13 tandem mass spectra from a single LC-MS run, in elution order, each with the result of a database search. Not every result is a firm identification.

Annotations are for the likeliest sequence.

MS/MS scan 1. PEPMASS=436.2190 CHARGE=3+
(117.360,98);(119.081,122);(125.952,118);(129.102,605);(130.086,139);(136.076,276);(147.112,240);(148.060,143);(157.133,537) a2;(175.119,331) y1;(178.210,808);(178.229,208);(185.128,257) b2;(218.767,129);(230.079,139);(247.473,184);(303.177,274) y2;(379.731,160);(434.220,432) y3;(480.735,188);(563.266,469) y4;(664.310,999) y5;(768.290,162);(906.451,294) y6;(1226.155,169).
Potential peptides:
1. LASEK[GG]TEMQR - confident, 99%
Molecular formula: C52H91N17O20S | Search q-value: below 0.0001 | Precursor neutral mass: 1305.635 Da

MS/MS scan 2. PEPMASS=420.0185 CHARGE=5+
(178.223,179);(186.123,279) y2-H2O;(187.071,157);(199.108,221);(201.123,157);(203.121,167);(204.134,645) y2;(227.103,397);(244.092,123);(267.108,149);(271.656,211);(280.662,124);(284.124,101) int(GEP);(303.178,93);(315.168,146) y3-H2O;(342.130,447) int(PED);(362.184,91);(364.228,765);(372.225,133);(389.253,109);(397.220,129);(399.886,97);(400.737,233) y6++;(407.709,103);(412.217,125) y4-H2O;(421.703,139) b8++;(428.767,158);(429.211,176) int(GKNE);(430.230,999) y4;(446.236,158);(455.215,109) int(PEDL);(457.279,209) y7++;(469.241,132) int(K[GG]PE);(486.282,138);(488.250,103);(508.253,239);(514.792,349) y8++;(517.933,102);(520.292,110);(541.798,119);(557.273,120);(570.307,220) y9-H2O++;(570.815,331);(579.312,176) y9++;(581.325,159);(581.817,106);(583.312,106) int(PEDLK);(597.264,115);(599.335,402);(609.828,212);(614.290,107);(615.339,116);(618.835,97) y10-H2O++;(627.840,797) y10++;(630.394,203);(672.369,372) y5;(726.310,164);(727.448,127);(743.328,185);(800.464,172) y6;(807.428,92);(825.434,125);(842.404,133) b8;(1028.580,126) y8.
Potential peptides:
1. VGKNEQGEPEDLKK[GG]PEGK - probable, 85%
Molecular formula: C88H146N26O33 | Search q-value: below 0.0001 | Species: Homo sapiens | Precursor neutral mass: 2095.056 Da

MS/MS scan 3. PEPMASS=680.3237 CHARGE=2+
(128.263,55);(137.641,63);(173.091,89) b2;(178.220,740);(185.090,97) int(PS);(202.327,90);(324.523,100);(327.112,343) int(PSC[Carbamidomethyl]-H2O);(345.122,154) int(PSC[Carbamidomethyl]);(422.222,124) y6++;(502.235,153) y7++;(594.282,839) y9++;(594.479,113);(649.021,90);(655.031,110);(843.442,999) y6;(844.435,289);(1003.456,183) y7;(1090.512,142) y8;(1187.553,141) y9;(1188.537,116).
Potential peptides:
1. ATPSC[Carbamidomethyl]PPEMK[GG]K - possible, 60%
2. ATPSC[Carbamidomethyl]PPEMKK[GG] - unlikely, 25%
The site of the modification is ambiguous.
Species: Homo sapiens | Precursor neutral mass: 1358.633 Da

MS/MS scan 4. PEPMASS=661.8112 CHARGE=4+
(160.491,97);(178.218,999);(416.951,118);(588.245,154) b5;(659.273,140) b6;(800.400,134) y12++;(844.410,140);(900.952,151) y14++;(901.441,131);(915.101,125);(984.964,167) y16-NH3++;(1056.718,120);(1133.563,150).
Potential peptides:
1. RDDNSAANNSANEK[GG]ERHDAIFR - possible, 60%
Precursor neutral mass: 2643.216 Da

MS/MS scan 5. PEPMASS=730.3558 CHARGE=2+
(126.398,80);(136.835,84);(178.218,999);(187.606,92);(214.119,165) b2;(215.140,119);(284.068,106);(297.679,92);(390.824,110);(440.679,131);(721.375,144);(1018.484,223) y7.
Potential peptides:
1. VNVEHMTEK[GG]MK - possible, 55%
Precursor neutral mass: 1458.697 Da

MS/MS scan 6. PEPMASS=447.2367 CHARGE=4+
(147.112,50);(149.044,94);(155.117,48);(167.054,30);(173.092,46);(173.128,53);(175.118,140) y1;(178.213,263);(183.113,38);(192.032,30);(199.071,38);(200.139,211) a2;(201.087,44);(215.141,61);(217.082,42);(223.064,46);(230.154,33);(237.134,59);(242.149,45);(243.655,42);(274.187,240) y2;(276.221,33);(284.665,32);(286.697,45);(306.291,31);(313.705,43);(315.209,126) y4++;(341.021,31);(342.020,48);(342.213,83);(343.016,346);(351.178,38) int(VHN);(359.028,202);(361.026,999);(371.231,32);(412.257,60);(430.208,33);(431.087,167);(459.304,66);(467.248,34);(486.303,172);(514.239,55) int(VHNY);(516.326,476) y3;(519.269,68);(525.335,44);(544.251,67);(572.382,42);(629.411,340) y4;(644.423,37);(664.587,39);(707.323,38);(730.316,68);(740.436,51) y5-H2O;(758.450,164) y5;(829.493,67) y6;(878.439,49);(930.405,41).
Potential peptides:
1. NIVHNYSEAEIK[GG]VR - probable, 90%
Molecular formula: C77H124N24O25 | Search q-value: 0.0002 | Precursor neutral mass: 1784.918 Da

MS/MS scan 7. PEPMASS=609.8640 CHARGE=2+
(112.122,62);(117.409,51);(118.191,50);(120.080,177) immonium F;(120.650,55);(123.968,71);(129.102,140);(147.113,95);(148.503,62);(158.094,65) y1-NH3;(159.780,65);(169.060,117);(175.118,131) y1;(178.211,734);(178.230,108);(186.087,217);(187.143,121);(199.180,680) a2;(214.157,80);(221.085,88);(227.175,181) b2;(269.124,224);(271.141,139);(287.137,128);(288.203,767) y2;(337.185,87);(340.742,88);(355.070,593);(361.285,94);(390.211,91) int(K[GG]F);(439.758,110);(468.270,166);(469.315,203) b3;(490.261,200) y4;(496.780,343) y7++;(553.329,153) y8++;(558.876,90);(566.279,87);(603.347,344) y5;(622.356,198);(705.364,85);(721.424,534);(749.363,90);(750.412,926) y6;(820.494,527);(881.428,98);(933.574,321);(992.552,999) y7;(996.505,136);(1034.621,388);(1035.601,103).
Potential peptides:
1. LIK[GG]FLSDLR - confident, 99%
Molecular formula: C56H95N15O15 | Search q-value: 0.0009 | Species: Homo sapiens | Precursor neutral mass: 1217.713 Da
Another precursor seems to contribute: GQTLVVQFTVK [z=2] - y1 147.113, b2 186.087, b3 287.137, y5 622.356, y6 721.424, y7 820.494, y8 933.574, y9 1034.621

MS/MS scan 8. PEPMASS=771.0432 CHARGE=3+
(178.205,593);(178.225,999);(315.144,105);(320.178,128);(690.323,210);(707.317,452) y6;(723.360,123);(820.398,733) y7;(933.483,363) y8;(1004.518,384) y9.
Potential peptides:
1. K[GG]AMKGFGTDEQAIIDC[Carbamidomethyl]LGSR - unlikely, 30%
2. KAMK[GG]GFGTDEQAIIDC[Carbamidomethyl]LGSR - unlikely, 30%
The site of the modification is ambiguous.
Precursor neutral mass: 2310.108 Da

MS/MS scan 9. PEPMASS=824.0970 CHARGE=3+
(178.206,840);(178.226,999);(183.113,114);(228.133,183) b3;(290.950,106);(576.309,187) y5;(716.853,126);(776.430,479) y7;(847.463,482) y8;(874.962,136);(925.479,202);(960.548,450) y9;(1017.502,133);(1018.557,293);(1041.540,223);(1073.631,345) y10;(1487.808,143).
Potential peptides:
1. GAVYSMVEFNGK[GG]LLASINSTVR - probable, 90%
Molecular formula: C108H176N30O34S | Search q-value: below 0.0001 | Species: Homo sapiens | Precursor neutral mass: 2469.269 Da

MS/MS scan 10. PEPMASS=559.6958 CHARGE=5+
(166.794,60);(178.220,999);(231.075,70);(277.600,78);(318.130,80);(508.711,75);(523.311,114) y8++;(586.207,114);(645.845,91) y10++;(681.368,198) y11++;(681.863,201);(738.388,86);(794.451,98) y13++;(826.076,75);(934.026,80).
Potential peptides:
1. ESNKLVEEFMLLANMAVAHK[GG]IHR - possible, 60%
Precursor neutral mass: 2793.443 Da

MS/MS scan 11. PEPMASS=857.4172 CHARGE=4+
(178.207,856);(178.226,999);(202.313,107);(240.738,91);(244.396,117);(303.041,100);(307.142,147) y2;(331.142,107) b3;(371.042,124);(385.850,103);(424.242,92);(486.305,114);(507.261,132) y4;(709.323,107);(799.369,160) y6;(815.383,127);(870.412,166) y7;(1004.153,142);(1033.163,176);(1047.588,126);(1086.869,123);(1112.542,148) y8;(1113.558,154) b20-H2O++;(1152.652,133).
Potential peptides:
1. GIC[Carbamidomethyl]SSDILVQDRVQGYFASFAK[GG]AYETVC[Carbamidomethyl]K - possible, 60%
Precursor neutral mass: 3425.640 Da

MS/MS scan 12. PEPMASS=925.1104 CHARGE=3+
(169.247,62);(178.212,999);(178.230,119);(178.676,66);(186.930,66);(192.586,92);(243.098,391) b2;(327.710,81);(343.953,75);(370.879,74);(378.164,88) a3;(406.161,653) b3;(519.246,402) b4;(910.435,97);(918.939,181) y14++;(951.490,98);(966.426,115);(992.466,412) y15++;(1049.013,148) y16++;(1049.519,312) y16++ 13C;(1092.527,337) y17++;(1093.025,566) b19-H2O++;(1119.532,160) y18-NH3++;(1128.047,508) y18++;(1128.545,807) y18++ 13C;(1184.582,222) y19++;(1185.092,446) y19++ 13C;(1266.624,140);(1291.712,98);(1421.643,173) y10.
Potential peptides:
1. [Acetyl]-AEYLASIFGTEKDKVNC[Carbamidomethyl]SFYFK[GG] - possible, 45%
2. [Acetyl]-AEYLASIFGTEKDK[GG]VNC[Carbamidomethyl]SFYFK - unlikely, 30%
3. [Acetyl]-AEYLASIFGTEK[GG]DKVNC[Carbamidomethyl]SFYFK - unlikely, 10%
The site of the modification is ambiguous.
Precursor neutral mass: 2772.309 Da

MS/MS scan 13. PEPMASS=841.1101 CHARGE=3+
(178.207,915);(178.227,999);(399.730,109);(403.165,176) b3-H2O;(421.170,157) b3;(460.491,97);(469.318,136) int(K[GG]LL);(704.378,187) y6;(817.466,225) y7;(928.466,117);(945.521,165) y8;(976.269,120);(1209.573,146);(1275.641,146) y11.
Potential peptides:
1. EYQLMK[GG]LLLDNTQIMNALQK - probable, 90%
Molecular formula: C110H185N29O34S2 | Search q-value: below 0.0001 | Species: Homo sapiens | Precursor neutral mass: 2520.308 Da

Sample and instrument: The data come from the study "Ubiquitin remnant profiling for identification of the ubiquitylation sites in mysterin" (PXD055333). The specimen is from Homo sapiens. Conditions of this sample: strain: HEK293T; material: cells; genotype: mysterin wild type overexpression; extract: K-ε-GG ubiquitin remnant peptide enrichment. The digestion used trypsin. The instrument in this experiment was Orbitrap Fusion Lumos; ions were fragmented by HCD.